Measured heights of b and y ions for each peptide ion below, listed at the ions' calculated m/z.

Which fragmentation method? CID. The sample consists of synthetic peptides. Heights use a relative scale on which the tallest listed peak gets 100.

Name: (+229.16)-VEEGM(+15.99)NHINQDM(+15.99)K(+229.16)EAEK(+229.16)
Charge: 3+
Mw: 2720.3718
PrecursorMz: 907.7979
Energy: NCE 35
masses: [376.276, 587.324, 605.349, 783.914, 1173.559]
heights: [33, 33, 100, 33, 33]
ion: ["y1+", "b3+", "y6++", "y9++", "b16++"]

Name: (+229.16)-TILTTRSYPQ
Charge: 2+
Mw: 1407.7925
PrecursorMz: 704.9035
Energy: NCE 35
masses: [244.129, 331.218, 407.193, 426.714, 444.302, 458.295, 483.256, 494.225, 501.811, 539.798, 557.386, 583.343, 631.869, 650.326, 658.434, 751.373, 759.481, 852.421, 915.582, 965.505, 1002.615, 1078.589, 1165.678]
heights: [49, 39, 5, 8, 49, 36, 2, 6, 22, 3, 38, 75, 100, 9, 20, 19, 11, 51, 6, 70, 8, 50, 39]
ion: ["y2+", "b1+", "y3+", "y7++", "b2+", "b6++", "y8++", "y4+", "b7++", "y9++", "b3+", "b8++", "b9++", "y5+", "b4+", "y6+", "b5+", "y7+", "b6+", "y8+", "b7+", "y9+", "b8+"]

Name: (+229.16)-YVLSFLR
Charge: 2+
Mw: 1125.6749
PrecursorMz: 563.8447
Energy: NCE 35
masses: [175.119, 261.655, 288.203, 393.234, 435.271, 492.302, 522.303, 605.386, 635.388, 692.418, 734.456, 839.486, 952.570]
heights: [31, 2, 3, 42, 6, 38, 17, 37, 35, 55, 66, 100, 79]
ion: ["y1+", "y4++", "y2+", "b1+", "y3+", "b2+", "y4+", "b3+", "y5+", "b4+", "y6+", "b5+", "b6+"]

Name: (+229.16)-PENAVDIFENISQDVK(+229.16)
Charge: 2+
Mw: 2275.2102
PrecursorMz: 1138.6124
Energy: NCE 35
masses: [376.276, 456.266, 475.344, 570.308, 590.371, 641.346, 718.430, 740.414, 805.462, 855.441, 918.546, 968.525, 1032.589, 1115.593, 1161.631, 1244.636, 1308.700, 1358.679, 1421.784, 1471.763, 1536.811, 1558.795, 1635.879, 1686.854, 1706.916, 1801.881, 1820.959, 1900.949]
heights: [12, 10, 36, 15, 7, 20, 5, 20, 24, 100, 8, 31, 24, 16, 11, 21, 34, 18, 57, 20, 24, 5, 10, 4, 6, 38, 8, 11]
ion: ["y1+", "b2+", "y2+", "b3+", "y3+", "b4+", "y4+", "b5+", "y5+", "b6+", "y6+", "b7+", "y7+", "b8+", "y8+", "b9+", "y9+", "b10+", "y10+", "b11+", "y11+", "b12+", "y12+", "b13+", "y13+", "b14+", "y14+", "b15+"]

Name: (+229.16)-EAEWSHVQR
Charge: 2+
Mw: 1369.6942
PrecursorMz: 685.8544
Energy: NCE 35
masses: [270.156, 303.178, 313.672, 359.213, 402.246, 406.712, 430.250, 471.233, 485.235, 506.752, 534.769, 539.305, 559.292, 598.799, 626.337, 745.372, 812.416, 832.404, 941.459, 969.463, 1012.496, 1068.531, 1196.590]
heights: [2, 8, 5, 44, 22, 1, 28, 32, 61, 3, 27, 28, 100, 46, 35, 31, 97, 56, 40, 42, 71, 33, 45]
ion: ["y4++", "y2+", "y5++", "b1+", "y3+", "y6++", "b2+", "y7++", "b6++", "y8++", "b7++", "y4+", "b3+", "b8++", "y5+", "b4+", "y6+", "b5+", "y7+", "b6+", "y8+", "b7+", "b8+"]

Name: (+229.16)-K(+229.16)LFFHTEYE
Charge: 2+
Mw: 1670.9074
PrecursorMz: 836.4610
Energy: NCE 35
masses: [311.124, 497.828, 541.214, 566.358, 587.428, 616.881, 678.273, 681.403, 700.512, 762.934, 825.341, 847.581, 972.410, 994.649, 1085.494, 1131.708]
heights: [2, 10, 1, 45, 13, 28, 11, 100, 10, 88, 2, 14, 3, 26, 4, 9]
ion: ["y2+", "b4++", "y4+", "b5++", "b1+", "b6++", "y5+", "b7++", "b2+", "b8++", "y6+", "b3+", "y7+", "b4+", "y8+", "b5+"]

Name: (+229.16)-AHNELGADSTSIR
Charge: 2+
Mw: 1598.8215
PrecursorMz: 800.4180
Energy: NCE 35
masses: [288.203, 301.207, 339.674, 375.235, 426.232, 438.266, 461.751, 476.283, 519.264, 524.767, 552.309, 562.780, 563.315, 613.304, 650.318, 656.820, 678.342, 681.352, 713.362, 749.379, 794.436, 806.400, 851.457, 919.484, 922.494, 1037.521, 1048.527, 1124.553, 1162.570, 1225.601, 1299.629, 1312.633, 1425.717]
heights: [1, 10, 1, 1, 1, 11, 3, 2, 12, 2, 14, 3, 100, 1, 11, 3, 4, 37, 5, 5, 2, 5, 6, 27, 6, 83, 13, 1, 20, 2, 18, 1, 6]
ion: ["y2+", "b1+", "y6++", "y3+", "b6++", "b2+", "b7++", "y4+", "b8++", "y10++", "b3+", "b9++", "y5+", "b10++", "y12++", "b11++", "y6+", "b4+", "b12++", "y7+", "b5+", "y8+", "b6+", "y9+", "b7+", "b8+", "y10+", "b9+", "y11+", "b10+", "y12+", "b11+", "b12+"]

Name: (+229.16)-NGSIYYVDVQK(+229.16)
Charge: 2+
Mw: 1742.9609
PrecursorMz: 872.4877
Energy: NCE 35
masses: [344.213, 376.276, 401.235, 488.267, 504.334, 572.316, 601.351, 603.403, 700.885, 718.430, 764.414, 817.498, 927.477, 980.561, 1026.546, 1141.573, 1143.625, 1240.641, 1256.709, 1343.741, 1368.700, 1400.762]
heights: [8, 24, 5, 25, 17, 1, 27, 100, 2, 34, 30, 24, 30, 33, 25, 95, 44, 15, 9, 5, 14, 10]
ion: ["b1+", "y1+", "b2+", "b3+", "y2+", "y7++", "b4+", "y3+", "y10++", "y4+", "b5+", "y5+", "b6+", "y6+", "b7+", "b8+", "y7+", "b9+", "y8+", "y9+", "b10+", "y10+"]